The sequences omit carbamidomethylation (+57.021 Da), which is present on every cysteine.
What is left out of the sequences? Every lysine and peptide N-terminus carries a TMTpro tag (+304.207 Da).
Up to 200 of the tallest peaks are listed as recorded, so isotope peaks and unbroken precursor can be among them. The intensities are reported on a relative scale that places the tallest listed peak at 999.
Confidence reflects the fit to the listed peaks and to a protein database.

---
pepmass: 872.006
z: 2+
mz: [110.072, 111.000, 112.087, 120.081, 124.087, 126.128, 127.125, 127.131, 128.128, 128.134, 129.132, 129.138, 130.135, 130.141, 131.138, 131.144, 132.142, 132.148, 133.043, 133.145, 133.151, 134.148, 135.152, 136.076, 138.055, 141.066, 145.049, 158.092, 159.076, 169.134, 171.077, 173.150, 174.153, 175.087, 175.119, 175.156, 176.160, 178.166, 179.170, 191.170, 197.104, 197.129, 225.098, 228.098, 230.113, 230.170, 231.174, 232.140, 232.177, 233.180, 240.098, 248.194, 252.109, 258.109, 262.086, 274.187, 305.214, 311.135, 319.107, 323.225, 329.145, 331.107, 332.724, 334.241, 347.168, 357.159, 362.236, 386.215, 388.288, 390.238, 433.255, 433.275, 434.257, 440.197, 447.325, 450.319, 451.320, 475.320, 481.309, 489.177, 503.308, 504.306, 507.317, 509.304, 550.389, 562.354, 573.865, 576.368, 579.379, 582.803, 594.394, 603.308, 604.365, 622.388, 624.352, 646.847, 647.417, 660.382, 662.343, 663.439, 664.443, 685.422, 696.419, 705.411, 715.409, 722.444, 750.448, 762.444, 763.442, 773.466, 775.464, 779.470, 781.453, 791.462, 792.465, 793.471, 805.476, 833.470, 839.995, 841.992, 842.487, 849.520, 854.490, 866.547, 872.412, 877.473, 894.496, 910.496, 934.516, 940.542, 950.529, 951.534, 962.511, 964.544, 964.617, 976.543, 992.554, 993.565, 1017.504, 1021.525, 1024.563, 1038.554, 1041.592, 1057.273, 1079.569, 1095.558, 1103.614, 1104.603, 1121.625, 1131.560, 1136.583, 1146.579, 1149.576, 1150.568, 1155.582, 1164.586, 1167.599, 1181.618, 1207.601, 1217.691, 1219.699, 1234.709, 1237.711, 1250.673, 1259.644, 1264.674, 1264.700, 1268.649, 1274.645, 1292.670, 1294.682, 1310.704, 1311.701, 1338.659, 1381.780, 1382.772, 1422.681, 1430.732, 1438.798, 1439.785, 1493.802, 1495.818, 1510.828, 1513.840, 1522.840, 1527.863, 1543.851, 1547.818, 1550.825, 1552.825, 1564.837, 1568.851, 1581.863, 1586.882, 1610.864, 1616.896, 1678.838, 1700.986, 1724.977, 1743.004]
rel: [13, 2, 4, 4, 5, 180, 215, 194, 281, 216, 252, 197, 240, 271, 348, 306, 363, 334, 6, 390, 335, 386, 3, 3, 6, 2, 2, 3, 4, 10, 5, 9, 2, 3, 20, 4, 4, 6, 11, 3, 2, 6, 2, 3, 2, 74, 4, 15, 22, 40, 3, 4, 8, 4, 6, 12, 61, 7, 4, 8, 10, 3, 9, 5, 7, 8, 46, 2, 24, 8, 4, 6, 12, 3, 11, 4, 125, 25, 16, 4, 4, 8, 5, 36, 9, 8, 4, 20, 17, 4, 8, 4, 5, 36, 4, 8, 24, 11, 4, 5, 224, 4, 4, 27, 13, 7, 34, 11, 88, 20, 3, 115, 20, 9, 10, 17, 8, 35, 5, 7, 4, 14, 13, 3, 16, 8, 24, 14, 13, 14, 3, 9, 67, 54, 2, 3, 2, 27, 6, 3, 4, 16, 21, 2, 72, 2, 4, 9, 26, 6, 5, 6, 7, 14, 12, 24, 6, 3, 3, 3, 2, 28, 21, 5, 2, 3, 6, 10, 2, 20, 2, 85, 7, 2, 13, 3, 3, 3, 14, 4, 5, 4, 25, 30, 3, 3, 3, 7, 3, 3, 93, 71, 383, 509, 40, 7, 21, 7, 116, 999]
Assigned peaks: 451.32 y1 +K, 664.44 y3 +GR, 779.47 y4 +D, 894.50 y5 +D, 993.57 y6 +V, 1121.63 y7 +Q, 1234.71 y8 +L, 1381.78 y9 +F, 362.24 b1 +G, 509.30 b2 +F, 622.39 b3 +L, 750.45 b4 +Q, 849.52 b5 +V, 964.54 b6 +D, 1079.57 b7 +D, 1136.58 b8 +G, 646.85 b9^2 +R, 647.42 y3-NH3, 762.44 y4-NH3, 877.47 y5-NH3, 976.54 y6-NH3, 1103.61 y7-H2O, 1104.60 y7-NH3, 1217.69 y8-NH3, 334.24 a1, 481.31 a2, 594.39 a3, 1743.00 precursor, 112.09 imm R-NH3, 120.08 imm F, 305.21 cleaved tag, 126.13 reporter ion, 127.13 reporter ion, 127.13 reporter ion, 128.13 reporter ion, 128.13 reporter ion, 129.13 reporter ion, 129.14 reporter ion, 130.14 reporter ion, 130.14 reporter ion, 131.14 reporter ion, 131.14 reporter ion, 132.14 reporter ion, 132.15 reporter ion, 133.15 reporter ion, 133.15 reporter ion, 134.15 reporter ion, 135.15 reporter ion, 1382.77 y9+i
ID: GFLQVDDGRK, 0.99
Modifications: only the fixed ones
Formula: C65[13C]14H129N17[15N]4O22
Calculated monoisotopic mass: 1741.9972 Da
Matched intensity: 71%
Bond coverage: 9 of 9
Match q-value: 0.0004
Protein match: Arginine--tRNA ligase, cytoplasmic (RARS, A0A9F2KUR9)
Organism: Python bivittatus
Measured neutral mass: 1741.997 Da

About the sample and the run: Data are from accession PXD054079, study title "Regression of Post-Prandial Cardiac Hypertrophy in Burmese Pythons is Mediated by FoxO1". Organism: Python bivittatus. Experimental condition: material: heart ventricle tissue; mixed: pooled feeding timepoints (TMT multiplex). Protein digestion was performed with trypsin. Recorded on Q Exactive HF-X. The software merged each recognised isotope cluster into one peak at charge 1.